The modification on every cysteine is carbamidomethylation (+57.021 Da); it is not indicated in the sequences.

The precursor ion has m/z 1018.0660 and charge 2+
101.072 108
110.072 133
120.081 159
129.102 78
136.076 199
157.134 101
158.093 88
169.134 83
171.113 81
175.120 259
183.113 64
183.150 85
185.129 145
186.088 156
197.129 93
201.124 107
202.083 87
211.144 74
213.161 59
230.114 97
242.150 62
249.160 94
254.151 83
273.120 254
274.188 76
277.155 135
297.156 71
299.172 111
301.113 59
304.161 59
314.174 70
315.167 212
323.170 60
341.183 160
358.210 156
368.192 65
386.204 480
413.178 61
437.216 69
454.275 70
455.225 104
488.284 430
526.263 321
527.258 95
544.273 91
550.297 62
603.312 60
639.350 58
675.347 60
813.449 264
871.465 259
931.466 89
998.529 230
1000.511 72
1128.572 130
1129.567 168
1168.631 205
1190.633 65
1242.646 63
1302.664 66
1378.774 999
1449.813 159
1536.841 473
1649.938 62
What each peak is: 175.120: y1; 304.161: y2; 488.284: y4; 603.312: y5; 813.449: y7; 998.529: y9; 1168.631: y11; 1378.774: y13; 1449.813: y14; 1536.841: y15; 1649.938: y16; 201.124: b2; 315.167: b3; 386.204: b4; 158.093: y1-NH3; 183.113: b2-H2O; 297.156: b3-H2O; 368.192: b4-H2O; 639.350: b7-H2O; 358.210: a4; 157.134: int AI-CO; 171.113: int LG; 183.150: int PL-CO; 185.129: int AI; 186.088: int NA; 202.083: int SN; 211.144: int PL; 273.120: int SNA; 299.172: int NAI; 314.174: int ALE; 101.072: imm(Q)
Best candidate: LSNAISAPLGLGQPLDALER - 99%
Modified residues: none
Elemental formula: C89H151N25O29
Error: +3.2 ppm
Explained intensity: 62%
Bonds covered: 13 of 19
Observed mass: 2034.117 Da
Order taken from the database: L1-S2, P8-L9, G10-L11, G12-Q13, P14-L15, A17-L18

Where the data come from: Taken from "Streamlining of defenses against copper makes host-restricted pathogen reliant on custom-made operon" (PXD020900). The sample was taken from Bordetella bronchiseptica. The sample: material: cells; medium: Stainer-Scholte medium. Enzyme used for proteolysis: trypsin. Recorded on Q Exactive.